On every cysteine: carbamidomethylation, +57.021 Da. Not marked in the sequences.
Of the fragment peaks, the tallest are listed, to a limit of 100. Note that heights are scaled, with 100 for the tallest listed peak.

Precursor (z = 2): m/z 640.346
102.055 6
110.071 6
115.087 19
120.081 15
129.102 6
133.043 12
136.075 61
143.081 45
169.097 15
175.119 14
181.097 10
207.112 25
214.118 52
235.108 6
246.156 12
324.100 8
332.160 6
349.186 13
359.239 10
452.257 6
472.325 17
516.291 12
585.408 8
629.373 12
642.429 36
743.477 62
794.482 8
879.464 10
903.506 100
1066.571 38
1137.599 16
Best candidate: AAAYCTGLLLAR (prob. 99%)
Modified residues: only the fixed ones | Chemical formula: C56H94N16O16S | Share of listed intensity explained: 82% | Cleavages seen: 10 of 11 | Protein's organism: Homo sapiens | Residues the ladder does not order: none
Interpreted peaks: 175.119 y1, 246.156 y2, 359.239 y3, 472.325 y4, 585.408 y5, 642.429 y6, 743.477 y7, 903.506 y8, 452.257 y8^2+, 1066.571 y9, 1137.599 y10, 143.081 b2, 214.118 b3, 115.087 a2, 207.112 int AY-CO, 235.108 int AY, 324.100 int YC, 133.043 Imm-C(cam), 136.075 Imm-Y

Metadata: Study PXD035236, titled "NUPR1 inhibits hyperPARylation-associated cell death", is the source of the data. Material from Homo sapiens was analysed. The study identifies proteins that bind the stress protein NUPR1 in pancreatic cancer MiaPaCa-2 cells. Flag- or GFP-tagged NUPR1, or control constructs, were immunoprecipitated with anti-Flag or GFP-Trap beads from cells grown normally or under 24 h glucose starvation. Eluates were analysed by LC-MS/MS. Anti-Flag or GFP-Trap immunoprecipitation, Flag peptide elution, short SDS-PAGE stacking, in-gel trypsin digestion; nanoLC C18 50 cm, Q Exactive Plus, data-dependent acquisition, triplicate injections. The peptides come from proteins digested with trypsin. Measured on Q Exactive Plus (HCD).